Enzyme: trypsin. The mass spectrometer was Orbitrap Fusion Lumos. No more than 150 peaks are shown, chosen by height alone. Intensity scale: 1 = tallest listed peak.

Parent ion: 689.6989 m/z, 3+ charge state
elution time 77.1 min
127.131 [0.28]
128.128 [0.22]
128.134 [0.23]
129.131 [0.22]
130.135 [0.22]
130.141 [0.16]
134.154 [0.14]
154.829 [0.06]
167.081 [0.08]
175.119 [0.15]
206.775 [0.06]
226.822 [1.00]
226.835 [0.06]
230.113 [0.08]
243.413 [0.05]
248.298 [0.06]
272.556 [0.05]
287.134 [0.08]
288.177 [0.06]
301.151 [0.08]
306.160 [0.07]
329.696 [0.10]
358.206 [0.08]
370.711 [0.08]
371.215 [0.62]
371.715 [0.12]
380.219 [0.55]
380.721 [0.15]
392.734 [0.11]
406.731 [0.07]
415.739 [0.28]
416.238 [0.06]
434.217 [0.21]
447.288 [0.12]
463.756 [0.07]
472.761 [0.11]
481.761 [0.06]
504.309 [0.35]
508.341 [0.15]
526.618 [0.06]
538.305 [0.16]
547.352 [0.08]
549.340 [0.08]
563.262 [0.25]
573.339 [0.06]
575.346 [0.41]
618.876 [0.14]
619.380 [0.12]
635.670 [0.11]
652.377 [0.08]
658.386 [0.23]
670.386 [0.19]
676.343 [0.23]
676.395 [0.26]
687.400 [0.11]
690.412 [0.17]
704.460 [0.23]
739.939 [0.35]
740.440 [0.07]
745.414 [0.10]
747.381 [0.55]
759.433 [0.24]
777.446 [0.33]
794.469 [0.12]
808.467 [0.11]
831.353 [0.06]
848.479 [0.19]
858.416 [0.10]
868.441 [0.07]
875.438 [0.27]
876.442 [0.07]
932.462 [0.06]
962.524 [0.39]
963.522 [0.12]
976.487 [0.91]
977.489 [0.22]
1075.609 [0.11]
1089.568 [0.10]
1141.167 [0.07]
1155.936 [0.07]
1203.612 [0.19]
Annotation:
175.119 → y_1
447.288 → b_2
504.309 → b_3
575.346 → b_4
676.395 → b_5
777.446 → b_6
848.479 → b_7
962.524 → b_8
1075.609 → b_9
658.386 → b_5-H2O
759.433 → b_6-H2O
547.352 → a_4
230.113 → internal GAT
287.134 → internal TAN
301.151 → internal TQA
127.131 → tag reporter
128.128 → tag reporter
128.134 → tag reporter
129.131 → tag reporter
130.135 → tag reporter
130.141 → tag reporter
134.154 → tag reporter
963.522 → b_8 M+1
Putative peptide: [+304.2071]-AAGATTANITQAIEQM[+15.9949]R, high
Molecular formula: C79[13C]7H148N24[15N]2O30S; Intensity explained: 32%; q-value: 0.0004; Measured neutral mass: 2066.075 Da